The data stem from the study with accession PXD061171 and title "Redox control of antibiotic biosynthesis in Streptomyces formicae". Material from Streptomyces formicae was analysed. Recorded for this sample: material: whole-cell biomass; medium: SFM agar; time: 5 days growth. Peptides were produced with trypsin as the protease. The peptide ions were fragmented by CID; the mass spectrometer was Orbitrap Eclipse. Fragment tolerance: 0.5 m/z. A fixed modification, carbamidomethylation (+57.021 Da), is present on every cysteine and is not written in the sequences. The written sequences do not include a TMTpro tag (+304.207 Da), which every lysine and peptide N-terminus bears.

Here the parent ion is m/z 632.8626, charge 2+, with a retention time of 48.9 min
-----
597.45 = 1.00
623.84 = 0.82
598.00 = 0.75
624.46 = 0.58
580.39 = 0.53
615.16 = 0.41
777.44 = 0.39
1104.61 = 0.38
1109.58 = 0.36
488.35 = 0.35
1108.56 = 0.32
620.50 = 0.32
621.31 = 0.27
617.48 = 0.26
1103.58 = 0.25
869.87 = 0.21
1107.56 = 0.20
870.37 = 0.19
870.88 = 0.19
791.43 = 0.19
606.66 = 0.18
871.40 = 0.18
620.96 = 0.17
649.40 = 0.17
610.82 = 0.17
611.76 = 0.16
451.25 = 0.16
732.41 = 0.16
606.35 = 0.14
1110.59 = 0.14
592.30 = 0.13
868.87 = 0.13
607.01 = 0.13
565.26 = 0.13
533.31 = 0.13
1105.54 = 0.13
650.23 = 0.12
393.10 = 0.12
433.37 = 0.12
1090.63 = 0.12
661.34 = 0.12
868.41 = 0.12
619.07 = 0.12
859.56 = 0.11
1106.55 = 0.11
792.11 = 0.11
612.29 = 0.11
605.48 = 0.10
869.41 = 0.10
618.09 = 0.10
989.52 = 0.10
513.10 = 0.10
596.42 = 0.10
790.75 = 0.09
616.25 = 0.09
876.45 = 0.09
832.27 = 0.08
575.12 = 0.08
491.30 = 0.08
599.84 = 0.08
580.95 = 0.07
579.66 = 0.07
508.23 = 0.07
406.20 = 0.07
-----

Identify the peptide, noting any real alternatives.
TAGGADVLTR
Probability correct: 0.95

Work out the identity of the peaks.
y4	488.35
y9	859.56
b1 +T	406.20
b6	777.44
b7 +V	876.45
b8 +L	989.52
b9 +T	1090.63
precursor-H2O++	623.84

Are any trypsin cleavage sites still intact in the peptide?
Missed cleavages: none.

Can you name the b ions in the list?
b1, b6, b7, b8 and b9.